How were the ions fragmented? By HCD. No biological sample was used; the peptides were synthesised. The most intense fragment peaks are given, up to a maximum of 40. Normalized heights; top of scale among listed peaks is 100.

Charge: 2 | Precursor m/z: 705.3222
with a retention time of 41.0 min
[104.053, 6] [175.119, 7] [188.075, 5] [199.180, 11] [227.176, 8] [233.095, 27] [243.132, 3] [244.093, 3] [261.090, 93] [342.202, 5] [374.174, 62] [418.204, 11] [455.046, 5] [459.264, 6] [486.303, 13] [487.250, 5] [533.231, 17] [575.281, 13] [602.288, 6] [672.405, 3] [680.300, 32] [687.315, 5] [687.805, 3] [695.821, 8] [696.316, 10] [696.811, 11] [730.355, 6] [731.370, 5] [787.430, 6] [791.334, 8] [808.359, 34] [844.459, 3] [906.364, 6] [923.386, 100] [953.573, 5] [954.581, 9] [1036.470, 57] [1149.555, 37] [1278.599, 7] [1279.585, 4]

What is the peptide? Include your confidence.
MELLDQFDNER
Est. probability: 99%

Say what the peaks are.
- y1, 175.119
- y3, 418.204
- y4, 533.231
- y5, 680.300
- y6, 808.359
- y7, 923.386
- y8, 1036.470
- y9, 1149.555
- y9^2+, 575.281
- y10, 1278.599
- b2, 261.090
- b3, 374.174
- b5, 602.288
- y6-17, 791.334
- y7-17, 906.364
- a2, 233.095
- precursor-18^2+, 696.316
- precursor-17^2+, 696.811
- internal-LL-28, 199.180
- internal-LL, 227.176
- internal-EL, 243.132
- internal-DQ, 244.093
- internal-LLD, 342.202
- M immonium, 104.053